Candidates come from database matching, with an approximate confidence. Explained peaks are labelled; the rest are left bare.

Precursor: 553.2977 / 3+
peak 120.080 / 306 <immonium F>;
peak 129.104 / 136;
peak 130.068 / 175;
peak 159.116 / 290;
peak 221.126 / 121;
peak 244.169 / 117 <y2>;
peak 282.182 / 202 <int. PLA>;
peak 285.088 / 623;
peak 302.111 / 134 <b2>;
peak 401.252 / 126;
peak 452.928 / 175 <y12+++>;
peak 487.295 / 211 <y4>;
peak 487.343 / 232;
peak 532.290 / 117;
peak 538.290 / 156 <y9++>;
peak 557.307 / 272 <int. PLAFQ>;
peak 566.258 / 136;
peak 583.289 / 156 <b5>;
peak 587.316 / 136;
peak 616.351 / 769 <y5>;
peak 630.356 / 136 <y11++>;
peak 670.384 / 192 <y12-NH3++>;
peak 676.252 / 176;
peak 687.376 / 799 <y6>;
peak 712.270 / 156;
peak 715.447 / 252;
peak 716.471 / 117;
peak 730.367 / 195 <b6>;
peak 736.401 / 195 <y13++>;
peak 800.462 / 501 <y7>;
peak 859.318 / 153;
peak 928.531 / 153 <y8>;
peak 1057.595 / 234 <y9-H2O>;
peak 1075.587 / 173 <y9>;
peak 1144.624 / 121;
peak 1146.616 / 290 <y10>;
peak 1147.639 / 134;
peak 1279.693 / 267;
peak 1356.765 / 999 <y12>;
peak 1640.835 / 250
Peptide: WDPLAFQLAESRPK
Certainty: fairly confident, 90%
PTMs: none
Formula: C77H116N20O21
Intensity explained: 63%
Cleavages seen: 11 of 13
From protein: Dynein axonemal heavy chain 1 (DNAH1, A0A4X1VNC1)
Precursor neutral mass: 1656.871 Da
Residues the ladder does not order: S11-R12, P13-K14

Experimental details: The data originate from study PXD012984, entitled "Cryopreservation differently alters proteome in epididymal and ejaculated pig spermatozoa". In terms of species, the sample is from Sus scrofa domesticus. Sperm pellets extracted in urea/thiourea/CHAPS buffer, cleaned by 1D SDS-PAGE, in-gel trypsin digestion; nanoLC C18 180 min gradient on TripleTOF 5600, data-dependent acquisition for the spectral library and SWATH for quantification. Recorded for this sample: material: spermatozoa. Peptides were generated by digestion with trypsin. Instrument of acquisition: TripleTOF 5600.